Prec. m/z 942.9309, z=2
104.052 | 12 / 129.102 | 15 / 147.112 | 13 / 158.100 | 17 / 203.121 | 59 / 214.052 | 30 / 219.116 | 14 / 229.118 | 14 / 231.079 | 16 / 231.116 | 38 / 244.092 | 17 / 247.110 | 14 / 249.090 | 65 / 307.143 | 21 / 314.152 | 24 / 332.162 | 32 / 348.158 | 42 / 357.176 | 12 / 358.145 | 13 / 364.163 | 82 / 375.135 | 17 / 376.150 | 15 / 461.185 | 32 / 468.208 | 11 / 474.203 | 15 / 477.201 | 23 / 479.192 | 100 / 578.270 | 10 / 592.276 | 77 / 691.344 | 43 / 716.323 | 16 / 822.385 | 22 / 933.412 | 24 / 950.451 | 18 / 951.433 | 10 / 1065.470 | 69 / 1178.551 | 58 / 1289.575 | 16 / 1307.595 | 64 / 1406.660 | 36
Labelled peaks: 147.112 (y1 +K), 307.143 (y2 +C[Carbamidomethyl]), 364.163 (y3 +G), 592.276 (y5 +ID), 691.344 (y6 +V), 822.385 (y7 +M), 950.451 (y8 +Q), 1065.470 (y9 +D), 1178.551 (y10 +I), 1307.595 (y11 +E), 231.116 (b2 +MV), 332.162 (b3 +T), 479.192 (b4 +M[Oxidation]), 578.270 (b5 +V), 1406.660 (b12), 129.102 (y1-H2O), 933.412 (y8-NH3), 1289.575 (y11-H2O), 314.152 (b3-H2O), 461.185 (b4-H2O), 203.121 (a2), 219.116 (M[Oxidation]V-CO internal), 229.118 (VE internal), 231.079 (TM[Oxidation]-H2O internal), 244.092 (DQ internal), 247.110 (M[Oxidation]V internal), 249.090 (TM[Oxidation] internal), 348.158 (VTM[Oxidation] internal), 357.176 (IDQ internal), 375.135 (DQM internal), 474.203 (DQMV internal), 477.201 (TM[Oxidation]VE internal), 104.052 (immonium M)
Top hit: MVTM[Oxidation]VEIDQMVIDGC[Carbamidomethyl]K - high, 95%
Molecular formula: C77H133N19O27S4
Calculated mass: 1883.8501 Da
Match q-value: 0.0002
Neutral mass: 1883.847 Da

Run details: Enzymatic digestion was performed using trypsin. Data were collected on Orbitrap Fusion Lumos.